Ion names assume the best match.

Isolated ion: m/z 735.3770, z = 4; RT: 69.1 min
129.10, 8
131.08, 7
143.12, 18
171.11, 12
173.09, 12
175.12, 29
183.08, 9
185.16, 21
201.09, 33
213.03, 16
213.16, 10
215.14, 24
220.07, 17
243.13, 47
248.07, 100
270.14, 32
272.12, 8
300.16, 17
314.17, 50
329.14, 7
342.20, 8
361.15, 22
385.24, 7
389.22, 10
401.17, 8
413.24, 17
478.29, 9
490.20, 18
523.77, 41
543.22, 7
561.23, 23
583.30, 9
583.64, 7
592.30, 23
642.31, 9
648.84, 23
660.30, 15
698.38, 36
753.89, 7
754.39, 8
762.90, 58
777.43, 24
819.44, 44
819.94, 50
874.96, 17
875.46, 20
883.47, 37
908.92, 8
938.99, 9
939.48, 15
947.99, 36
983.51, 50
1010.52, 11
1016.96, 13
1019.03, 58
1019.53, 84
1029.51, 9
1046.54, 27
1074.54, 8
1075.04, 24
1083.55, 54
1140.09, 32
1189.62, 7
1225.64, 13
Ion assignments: 175.12 y1, 478.29 y3, 777.43 y6, 389.22 y6(2+), 1046.54 y9, 523.77 y9(2+), 592.30 y10(2+), 648.84 y11(2+), 698.38 y12(2+), 762.90 y13(2+), 819.44 y14(2+), 883.47 y15(2+), 947.99 y16(2+), 983.51 y17(2+), 1019.03 y18(2+), 1083.55 y19(2+), 1140.09 y20(2+), 1189.62 y21(2+), 248.07 b2, 361.15 b3, 490.20 b4, 561.23 b5, 660.30 b6, 1029.51 y9-17, 583.30 y10-18(2+), 753.89 y13-18(2+), 754.39 y13-17(2+), 874.96 y15-17(2+), 938.99 y16-18(2+), 939.48 y16-17(2+), 1010.52 y18-17(2+), 1074.54 y19-18(2+), 1075.04 y19-17(2+), 543.22 b5-18, 220.07 a2, 143.12 int AV-28, 171.11 int AV, 173.09 int EA-28, 183.08 int EA-18, 185.16 int VI-28, 201.09 int EA, 213.16 int VI, 215.14 int IE-28, 243.13 int IE, 272.12 int EAA, 300.16 int EAV, 314.17 int IEA, 329.14 int AEQ, 342.20 int VIE, 401.17 int EAAE, 413.24 int IEAV, 819.94 y14(2+) M+1, 875.46 y15-17(2+) M+1, 1019.53 y18(2+) M+1
Best candidate: SC(cam)IEAVIEAAEQLEVLHPGDVAEFRR
P(correct): 99%
Monoisotopic mass: 2937.4655 Da
Precursor mass error: +4.6 ppm
Bonds covered: 19 of 25
Observed mass: 2937.479 Da
Residues whose order the peaks leave open: S1-C2, P18-D20, V21-E23, F24-R25

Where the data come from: Species: Homo sapiens. Sample details: clinical group: histologically normal; time: fetal; material: testis; extract: basic reversed-phase peptide fractionation; method: basic reversed-phase fractionation, LTQ Orbitrap Elite; fraction: 11. The digest was prepared with trypsin. The method of fragmentation was HCD.